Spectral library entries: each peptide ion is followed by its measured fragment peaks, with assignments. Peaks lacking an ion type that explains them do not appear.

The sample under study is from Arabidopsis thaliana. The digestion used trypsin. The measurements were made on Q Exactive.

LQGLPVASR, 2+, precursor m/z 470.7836
peak_mz 175.120, height 12, ann y1
peak_mz 197.128, height 5, ann internal PV
peak_mz 225.123, height 8, ann b2-NH3
peak_mz 242.149, height 18, ann b2
peak_mz 265.159, height 5, ann y5++
peak_mz 299.170, height 33, ann b3
peak_mz 333.189, height 4, ann y3
peak_mz 405.233, height 12, ann y8-H2O++
peak_mz 432.259, height 4, ann y4
peak_mz 512.284, height 4, ann y5-NH3
peak_mz 529.308, height 87, ann y5
peak_mz 642.396, height 6, ann y6
peak_mz 699.413, height 100, ann y7
peak_mz 810.453, height 7, ann y8-NH3
Probability: 99%